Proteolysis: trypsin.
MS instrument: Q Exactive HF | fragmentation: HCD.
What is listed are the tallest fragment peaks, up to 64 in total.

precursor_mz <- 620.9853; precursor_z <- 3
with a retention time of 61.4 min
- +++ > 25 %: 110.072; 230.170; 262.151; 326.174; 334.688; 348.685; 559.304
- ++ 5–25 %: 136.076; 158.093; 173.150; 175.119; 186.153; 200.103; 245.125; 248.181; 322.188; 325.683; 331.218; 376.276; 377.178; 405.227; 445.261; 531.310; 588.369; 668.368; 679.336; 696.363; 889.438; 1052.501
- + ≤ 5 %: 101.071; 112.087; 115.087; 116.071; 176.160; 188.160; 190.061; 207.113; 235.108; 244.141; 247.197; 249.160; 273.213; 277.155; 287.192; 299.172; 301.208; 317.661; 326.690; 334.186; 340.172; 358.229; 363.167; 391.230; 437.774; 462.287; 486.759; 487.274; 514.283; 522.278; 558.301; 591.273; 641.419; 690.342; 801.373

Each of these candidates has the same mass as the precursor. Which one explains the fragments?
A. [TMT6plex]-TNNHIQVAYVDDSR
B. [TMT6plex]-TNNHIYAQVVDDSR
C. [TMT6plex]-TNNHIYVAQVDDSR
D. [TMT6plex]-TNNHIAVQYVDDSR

The peptide is [TMT6plex]-TNNHIYAQVVDDSR (B). b and y ions matched: 11 for A, 15 for B, 13 for C and 11 for D.

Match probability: 99%
Ions assigned: imm. H at 110.072; y(2) at 262.151; b(3) at 559.304; tag ion at 230.170; b(4)++ at 348.685; b(4) at 696.363; a(3) at 531.310; y(1) at 175.119; b(2) at 445.261; b(5)++ at 405.227; imm. Y at 136.076; y(3) at 377.178; a(4) at 668.368; y(1)-NH3 at 158.093; y(9) at 1052.501; b(1) at 331.218; y(2)-NH3 at 245.125; y(8) at 889.438; b(4)-NH3 at 679.336; internal AQ at 200.103; internal YAQ at 363.167; b(4)-NH3++ at 340.172; y(2)-H2O at 244.141; y(5) at 591.273; b(6)++ at 486.759; internal YA-CO at 207.113; internal IY-CO at 249.160; internal YA at 235.108; y(6) at 690.342; imm. Q at 101.071; imm. R-NH3 at 112.087; internal IY at 277.155; b(7)++ at 522.278; internal AQV at 299.172; y(7)-NH3 at 801.373